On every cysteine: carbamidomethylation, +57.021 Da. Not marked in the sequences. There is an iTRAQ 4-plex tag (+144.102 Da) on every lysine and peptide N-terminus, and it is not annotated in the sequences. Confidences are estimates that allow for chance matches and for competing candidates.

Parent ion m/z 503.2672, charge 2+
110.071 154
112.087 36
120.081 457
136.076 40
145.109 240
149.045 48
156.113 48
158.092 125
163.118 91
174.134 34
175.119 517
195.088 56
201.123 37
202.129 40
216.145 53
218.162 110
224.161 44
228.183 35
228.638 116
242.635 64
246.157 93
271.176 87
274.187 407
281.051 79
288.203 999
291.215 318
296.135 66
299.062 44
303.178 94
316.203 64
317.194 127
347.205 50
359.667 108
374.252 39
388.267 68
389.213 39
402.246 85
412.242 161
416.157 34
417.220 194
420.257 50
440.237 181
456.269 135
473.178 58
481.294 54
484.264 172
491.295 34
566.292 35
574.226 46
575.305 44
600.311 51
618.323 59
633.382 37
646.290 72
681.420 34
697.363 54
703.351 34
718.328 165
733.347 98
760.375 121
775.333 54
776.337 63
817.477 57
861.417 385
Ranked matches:
  TGHYDLR - firm
Modifications: only the fixed ones; Monoisotopic mass: 1004.5161 Da; Backbone bonds with an ion: 5 of 6; Organism: Mus musculus; Neutral mass: 1004.520 Da; Stretches of unproven order: Y4-D5
Peak labels: {"y1": 175.12, "y2": 288.20, "y4": 566.29, "y5": 703.35, "y6": 760.38, "b1": 246.16, "b2": 303.18, "b3": 440.24, "b5": 718.33, "b5 2+": 359.67, "y1-NH3": 158.09, "y2-NH3": 271.18, "a1": 218.16, "a3": 412.24, "internal HYD": 416.16, "internal GHYD": 473.18, "imm. H": 110.07, "imm. R-NH3": 112.09, "imm. Y": 136.08, "intact tag": 145.11}

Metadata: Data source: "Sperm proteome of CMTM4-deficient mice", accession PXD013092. Taxon: Mus musculus. Experimental condition: material: sperm; itraq mix: Cmtm4 knockout and wild type. Proteolysis: trypsin. Source instrument: Q Exactive.